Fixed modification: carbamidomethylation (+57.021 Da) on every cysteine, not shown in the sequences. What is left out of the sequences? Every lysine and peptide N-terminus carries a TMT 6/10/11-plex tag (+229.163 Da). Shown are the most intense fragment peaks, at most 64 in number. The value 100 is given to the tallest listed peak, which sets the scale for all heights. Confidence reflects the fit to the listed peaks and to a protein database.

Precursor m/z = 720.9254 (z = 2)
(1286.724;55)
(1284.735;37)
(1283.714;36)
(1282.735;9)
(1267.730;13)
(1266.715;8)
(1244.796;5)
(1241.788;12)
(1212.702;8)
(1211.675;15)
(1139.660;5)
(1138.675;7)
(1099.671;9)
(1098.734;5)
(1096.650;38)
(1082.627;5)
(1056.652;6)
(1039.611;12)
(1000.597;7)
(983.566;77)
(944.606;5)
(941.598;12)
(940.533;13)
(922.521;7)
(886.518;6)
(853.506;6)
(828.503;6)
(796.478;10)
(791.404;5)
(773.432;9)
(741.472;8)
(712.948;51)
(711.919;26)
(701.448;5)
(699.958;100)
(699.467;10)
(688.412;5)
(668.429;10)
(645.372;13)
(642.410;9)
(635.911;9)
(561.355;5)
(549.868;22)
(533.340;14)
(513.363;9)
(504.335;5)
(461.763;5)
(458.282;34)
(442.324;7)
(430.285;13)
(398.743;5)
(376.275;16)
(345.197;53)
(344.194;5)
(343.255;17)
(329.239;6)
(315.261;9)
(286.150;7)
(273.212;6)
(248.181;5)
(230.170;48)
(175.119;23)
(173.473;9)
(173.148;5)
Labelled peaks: y1 175.12; y6 645.37; y7 773.43; y8 886.52; y9 983.57; y10 1096.65; b1 345.20; b2 458.28; b4 668.43; b5 796.48; b6 853.51; b7 940.53; b8 1039.61; b9 1138.68; b10 1266.72; y2-NH3 286.15; b7-H2O 922.52; a2 430.29; prec-H2O^2 711.92; cleaved tag 230.17
Top candidate: DLPLQGSVVQR [very strong]
Modified residues: only the fixed ones
Elemental formula: C60[13C]4H110N17[15N]O19
Share of listed intensity explained: 41%
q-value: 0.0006
Protein's organism: Chlamydomonas reinhardtii
Precursor neutral mass: 1439.836 Da
Order not fixed by the main ion series: none

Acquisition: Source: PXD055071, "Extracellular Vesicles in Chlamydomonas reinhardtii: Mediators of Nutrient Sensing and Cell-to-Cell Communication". Sample source (organism): Chlamydomonas reinhardtii. Enzyme: trypsin. MS2 spectra: HCD, acquired on Orbitrap Fusion.